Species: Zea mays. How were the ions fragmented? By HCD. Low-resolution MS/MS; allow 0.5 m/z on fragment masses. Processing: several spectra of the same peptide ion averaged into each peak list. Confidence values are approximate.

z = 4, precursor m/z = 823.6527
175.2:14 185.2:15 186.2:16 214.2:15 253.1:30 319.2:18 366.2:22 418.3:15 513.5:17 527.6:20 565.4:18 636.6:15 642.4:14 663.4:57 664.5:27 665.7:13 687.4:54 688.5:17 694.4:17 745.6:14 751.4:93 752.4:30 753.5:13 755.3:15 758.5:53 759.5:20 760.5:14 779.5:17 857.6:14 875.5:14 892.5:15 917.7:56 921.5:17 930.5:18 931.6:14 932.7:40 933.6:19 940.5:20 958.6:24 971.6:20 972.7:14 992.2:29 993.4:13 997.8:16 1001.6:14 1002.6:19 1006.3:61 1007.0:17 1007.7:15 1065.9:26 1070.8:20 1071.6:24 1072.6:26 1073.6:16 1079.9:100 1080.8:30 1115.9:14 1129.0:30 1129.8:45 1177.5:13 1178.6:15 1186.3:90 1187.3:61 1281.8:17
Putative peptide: DRPFFPPTINSPELHDFFVNVAGEM(ox)VGSR
Probability correct: 99%
Not ruled out: none
Theoretical neutral mass: 3290.5819 Da
Bonds covered: 17 of 28
Stretches of unproven order: D1-R2, N10-D16, V21-A22, G27-S28
Assignments: 1079.9 b18++ | 751.4 y7 | 1186.3 b20++ | 1006.3 b17++ | 663.4 b5 | 932.7 b16++ | 1129.0 b19++ | 752.4 y7 13C | 992.2 b26+++ | 664.5 b5 13C | 1071.6 b9 | 958.6 b8 | 1070.8 b18-H2O++ | 940.5 b8-H2O | 565.4 y5 | 930.5 a8 | 319.2 y3 | 694.4 y6 | 921.5 y9 | 1281.8 y12 | 185.2 b3++ | 1007.7 y27+++ | 418.3 y4 | 175.2 y1 | 857.6 b7